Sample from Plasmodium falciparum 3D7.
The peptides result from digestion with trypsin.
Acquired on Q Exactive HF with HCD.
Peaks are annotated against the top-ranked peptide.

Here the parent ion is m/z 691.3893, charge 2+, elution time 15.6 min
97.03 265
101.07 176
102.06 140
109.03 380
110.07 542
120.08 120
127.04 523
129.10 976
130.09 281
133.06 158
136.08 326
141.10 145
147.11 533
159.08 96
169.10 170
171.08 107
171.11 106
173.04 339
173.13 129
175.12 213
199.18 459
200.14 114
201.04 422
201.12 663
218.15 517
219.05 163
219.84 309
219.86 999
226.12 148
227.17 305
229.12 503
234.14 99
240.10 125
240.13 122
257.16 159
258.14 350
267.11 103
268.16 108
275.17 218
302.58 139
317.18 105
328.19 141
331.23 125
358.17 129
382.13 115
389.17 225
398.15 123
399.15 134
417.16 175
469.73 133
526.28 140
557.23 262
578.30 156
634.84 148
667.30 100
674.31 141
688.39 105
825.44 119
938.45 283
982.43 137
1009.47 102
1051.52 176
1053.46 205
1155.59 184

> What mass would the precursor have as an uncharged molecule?
M = (m/z − 1.00728) × 2 = 1380.764 Da.

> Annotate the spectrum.
147.11 is y(1) +K | 218.15 is y(2) +A | 331.23 is y(3) +I | 688.39 is y(6) +EDI | 825.44 is y(7) +H | 1155.59 is y(10) +SDK | 578.30 is y(10)^2+ | 634.84 is y(11)^2+ +L | 227.17 is b(2) +IL | 938.45 is b(8) | 469.73 is b(8)^2+ | 1051.52 is b(9) +I | 526.28 is b(9)^2+ | 129.10 is y(1)-H2O | 130.09 is y(1)-NH3 | 200.14 is y(2)-H2O | 201.12 is y(2)-NH3 | 199.18 is a(2) | 382.13 is int(HED) | 102.06 is imm. E | 110.07 is imm. H

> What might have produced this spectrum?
{"ILSDKHEDIIAK": "confident, 99%"}

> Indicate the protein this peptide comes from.
26S proteasome regulatory subunit RPN2, putative (PF3D7_1466300, Q8IKH3), residues 870 to 881.

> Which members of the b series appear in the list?
b2, b8 and b9.